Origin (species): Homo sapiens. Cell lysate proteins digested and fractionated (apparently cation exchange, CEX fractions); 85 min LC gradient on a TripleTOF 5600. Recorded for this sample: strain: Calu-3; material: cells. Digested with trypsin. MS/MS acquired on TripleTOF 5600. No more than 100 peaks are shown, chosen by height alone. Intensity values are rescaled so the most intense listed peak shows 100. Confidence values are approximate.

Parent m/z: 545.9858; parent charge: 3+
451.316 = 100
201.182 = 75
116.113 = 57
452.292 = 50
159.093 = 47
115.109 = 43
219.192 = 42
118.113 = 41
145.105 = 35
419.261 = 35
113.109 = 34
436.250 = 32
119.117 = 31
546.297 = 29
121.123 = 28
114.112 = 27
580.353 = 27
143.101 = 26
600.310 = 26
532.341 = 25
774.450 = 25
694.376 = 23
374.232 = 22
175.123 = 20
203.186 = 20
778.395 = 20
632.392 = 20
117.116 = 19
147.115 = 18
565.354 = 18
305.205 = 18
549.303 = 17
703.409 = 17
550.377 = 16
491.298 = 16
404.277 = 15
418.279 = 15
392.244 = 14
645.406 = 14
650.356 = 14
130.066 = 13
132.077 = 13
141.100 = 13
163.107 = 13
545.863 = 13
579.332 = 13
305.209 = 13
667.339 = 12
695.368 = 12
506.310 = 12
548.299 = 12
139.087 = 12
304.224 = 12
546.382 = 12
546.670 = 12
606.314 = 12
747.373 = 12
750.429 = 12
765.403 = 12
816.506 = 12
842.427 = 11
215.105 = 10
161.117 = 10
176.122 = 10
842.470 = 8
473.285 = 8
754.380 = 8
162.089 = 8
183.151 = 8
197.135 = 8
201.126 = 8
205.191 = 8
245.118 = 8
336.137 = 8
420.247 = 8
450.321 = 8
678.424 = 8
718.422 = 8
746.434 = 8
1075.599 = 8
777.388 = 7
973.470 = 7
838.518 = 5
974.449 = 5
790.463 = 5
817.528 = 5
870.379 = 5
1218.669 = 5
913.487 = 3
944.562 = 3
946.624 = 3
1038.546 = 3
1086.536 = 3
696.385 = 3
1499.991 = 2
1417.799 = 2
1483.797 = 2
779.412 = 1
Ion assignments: 451.316: y1 +K[+304.2054], 550.377: y2 +V, 419.261: b1 +[+304.2054]-N, 548.299: b2 +E, 695.368: b3 +F, 842.427: b4 +F, 973.470: b5 +M, 1086.536: b6 +L, 305.209: whole tag, 113.109: reporter, 114.112: reporter, 115.109: reporter, 116.113: reporter, 117.116: reporter, 118.113: reporter, 119.117: reporter
Best candidate: [+304.2054]-NEFFMLVK[+304.2054]
Conf.: strong, 90%
Could also be: none found
Chemical formula: C63[13C]14H122N16[15N]2O18S
Precursor error: +2.4 ppm
Matched intensity: 28%
Bonds covered: 7 of 7
Precursor neutral mass: 1634.936 Da
Order not fixed by the main ion series: none